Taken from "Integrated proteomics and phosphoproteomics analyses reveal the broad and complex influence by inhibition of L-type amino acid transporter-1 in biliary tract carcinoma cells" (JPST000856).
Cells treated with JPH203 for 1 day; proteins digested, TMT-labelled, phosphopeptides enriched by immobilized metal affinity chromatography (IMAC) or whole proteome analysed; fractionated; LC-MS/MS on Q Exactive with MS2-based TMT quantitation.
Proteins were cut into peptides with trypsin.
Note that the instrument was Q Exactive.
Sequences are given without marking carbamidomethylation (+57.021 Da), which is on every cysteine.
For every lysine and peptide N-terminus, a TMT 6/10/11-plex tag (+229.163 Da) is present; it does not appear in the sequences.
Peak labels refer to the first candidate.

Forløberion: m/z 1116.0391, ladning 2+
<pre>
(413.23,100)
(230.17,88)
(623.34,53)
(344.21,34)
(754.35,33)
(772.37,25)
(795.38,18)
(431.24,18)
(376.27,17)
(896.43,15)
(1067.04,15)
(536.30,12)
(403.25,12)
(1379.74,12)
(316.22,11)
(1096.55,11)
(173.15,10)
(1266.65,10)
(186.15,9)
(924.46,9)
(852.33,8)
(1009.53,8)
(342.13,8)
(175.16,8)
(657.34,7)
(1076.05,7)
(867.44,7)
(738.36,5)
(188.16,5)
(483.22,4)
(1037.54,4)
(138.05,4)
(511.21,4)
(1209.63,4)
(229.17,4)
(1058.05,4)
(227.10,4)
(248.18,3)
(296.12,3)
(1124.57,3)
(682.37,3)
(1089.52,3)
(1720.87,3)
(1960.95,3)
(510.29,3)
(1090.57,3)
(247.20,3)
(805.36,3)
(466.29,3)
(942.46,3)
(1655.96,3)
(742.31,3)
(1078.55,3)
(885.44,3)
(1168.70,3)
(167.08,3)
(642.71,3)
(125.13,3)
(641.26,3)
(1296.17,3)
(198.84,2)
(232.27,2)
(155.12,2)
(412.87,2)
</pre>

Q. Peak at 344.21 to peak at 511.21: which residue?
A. That is a gap of 167.00, so it matches serine (S) with phosphorylation (residue mass 167.00).

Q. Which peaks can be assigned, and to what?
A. 376.27 -> y1; 536.30 -> y2; 623.34 -> y3; 738.36 -> y4; 795.38 -> y5; 896.43 -> y6; 1096.55 -> y8; 1209.63 -> y9; 1266.65 -> y10; 1379.74 -> y11; 1720.87 -> y14; 344.21 -> b1; 511.21 -> b2; 852.33 -> b5; 1078.55 -> y8-H2O; 413.23 -> b2-H3PO4; 510.29 -> b3-H3PO4; 754.35 -> b5-H3PO4; 867.44 -> b6-H3PO4; 924.46 -> b7-H3PO4; 1037.54 -> b8-H3PO4; 1124.57 -> b9-H3PO4; 316.22 -> a1; 483.22 -> a2; 1067.04 -> precursor-H3PO4^2; 227.10 -> internal PE; 342.13 -> internal PED; 230.17 -> tag ion

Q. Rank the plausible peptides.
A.
* NS[Phospho]PEDLGLSLTGDSCK (confidence 0.99)